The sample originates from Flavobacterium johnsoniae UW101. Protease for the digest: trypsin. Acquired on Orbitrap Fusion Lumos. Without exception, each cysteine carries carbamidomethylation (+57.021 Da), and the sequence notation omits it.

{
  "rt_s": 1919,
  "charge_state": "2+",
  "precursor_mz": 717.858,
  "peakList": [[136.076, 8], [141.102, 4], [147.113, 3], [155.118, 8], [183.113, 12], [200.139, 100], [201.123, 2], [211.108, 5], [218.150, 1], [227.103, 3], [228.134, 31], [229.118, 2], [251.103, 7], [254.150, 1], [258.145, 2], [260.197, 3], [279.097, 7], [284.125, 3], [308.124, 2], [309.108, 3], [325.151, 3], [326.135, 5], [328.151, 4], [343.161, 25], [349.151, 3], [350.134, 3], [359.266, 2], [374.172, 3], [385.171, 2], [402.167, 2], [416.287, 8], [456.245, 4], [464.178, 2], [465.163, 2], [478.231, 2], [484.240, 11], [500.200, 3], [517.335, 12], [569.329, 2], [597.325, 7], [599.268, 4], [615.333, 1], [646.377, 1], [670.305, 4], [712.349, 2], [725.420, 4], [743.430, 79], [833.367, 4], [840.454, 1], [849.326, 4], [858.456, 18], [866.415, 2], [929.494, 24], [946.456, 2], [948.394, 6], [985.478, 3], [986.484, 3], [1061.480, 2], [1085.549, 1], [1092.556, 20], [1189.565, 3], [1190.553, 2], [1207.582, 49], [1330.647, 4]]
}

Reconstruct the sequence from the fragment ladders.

Precursor neutral mass is 1433.701 Da (m/z 717.858, charge state 2+).

In the y series, reading runs from the C-terminus and begins at water plus a proton (19.018):
y1 147.113: +128.095 = K
y2 260.197: +113.084 = L/I
y3 359.266: +99.069 = V
y4 416.287: +57.021 = G
y5 517.335: +101.048 = T
y6 646.377: +129.042 = E
y7 743.430: +97.053 = P
y8 858.456: +115.026 = D
y9 929.494: +71.038 = A
y10 1092.556: +163.062 = Y
y11 1207.582: +115.026 = D
From: last y ion; to: whole peptide (MH+); difference: 227.13 = perhaps A + R, or L/I + N, or Q + V (order unknown)

b ions in order from the N-terminus, measured from a proton (1.007):
b2 228.134: +227.127 = perhaps A + R, or L/I + N, or Q + V (order unknown)
b3 343.161: +115.027 = D

From these steps alone: [227.127 Da]DYADPETGVLK. Leu and Ile weigh the same, so both are written L.

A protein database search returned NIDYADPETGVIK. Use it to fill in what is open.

227.127 = NI (calculated 227.127)
Calculated mass 1433.704 Da; observed 1433.701 Da.

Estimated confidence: 99%
Labelled peaks: imm Y = 136.076 | y1+ = 147.113 | a2+ = 200.139 | ID-CO internal = 201.123 | b2-NH3+ = 211.108 | PE internal = 227.103 | b2+ = 228.134 | ID internal = 229.118 | DY-CO internal = 251.103 | TGV internal = 258.145 | y2+ = 260.197 | DY internal = 279.097 | ADP internal = 284.125 | b3-H2O+ = 325.151 | b3-NH3+ = 326.135 | PET internal = 328.151 | b3+ = 343.161 | DYA internal = 350.134 | y3+ = 359.266 | PETG internal = 385.171 | y4+ = 416.287 | y9-H2O++ = 456.245 | DYAD internal = 465.163 | PETGV internal = 484.240 | y5+ = 517.335 | PETGVI internal = 597.325 | y6+ = 646.377 | y7-H2O+ = 725.420 | y7+ = 743.430 | y8-H2O+ = 840.454 | y8+ = 858.456 | y9+ = 929.494 | y10+ = 1092.556 | y11-H2O+ = 1189.565 | y11-NH3+ = 1190.553 | y11+ = 1207.582